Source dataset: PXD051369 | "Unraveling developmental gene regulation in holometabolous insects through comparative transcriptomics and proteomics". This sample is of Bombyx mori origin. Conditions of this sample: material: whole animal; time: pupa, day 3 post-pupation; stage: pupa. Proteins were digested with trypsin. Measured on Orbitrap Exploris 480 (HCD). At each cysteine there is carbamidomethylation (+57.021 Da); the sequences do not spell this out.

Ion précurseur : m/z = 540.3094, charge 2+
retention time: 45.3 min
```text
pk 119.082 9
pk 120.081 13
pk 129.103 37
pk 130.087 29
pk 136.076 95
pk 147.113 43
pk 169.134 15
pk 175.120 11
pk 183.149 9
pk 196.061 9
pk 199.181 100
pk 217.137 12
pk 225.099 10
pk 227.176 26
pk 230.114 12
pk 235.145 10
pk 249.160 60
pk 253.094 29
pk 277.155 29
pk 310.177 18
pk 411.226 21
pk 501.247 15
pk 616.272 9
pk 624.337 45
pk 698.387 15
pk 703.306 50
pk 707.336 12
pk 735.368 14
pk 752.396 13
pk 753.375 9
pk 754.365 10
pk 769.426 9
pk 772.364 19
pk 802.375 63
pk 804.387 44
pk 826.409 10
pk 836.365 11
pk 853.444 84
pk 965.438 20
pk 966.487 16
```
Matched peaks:
| m/z | ion |
|---|---|
| 147.113 | y(1) |
| 310.177 | y(2) |
| 411.226 | y(3) |
| 624.337 | y(6) |
| 752.396 | y(7) |
| 853.444 | y(8) |
| 227.176 | b(2) |
| 129.103 | y(1)-H2O |
| 130.087 | y(1)-NH3 |
| 735.368 | y(7)-NH3 |
| 199.181 | a(2) |
| 230.114 | internal TQ |
| 136.076 | Y immonium |
First choice: IITQGGVTYK
Assignment confidence: very strong
PTMs: none; Molecular formula: C49H82N12O15; Monoisotopic mass: 1078.6023 Da; Precursor mass error: +1.8 ppm; Bond coverage: 6 of 9; Precursor neutral mass: 1078.604 Da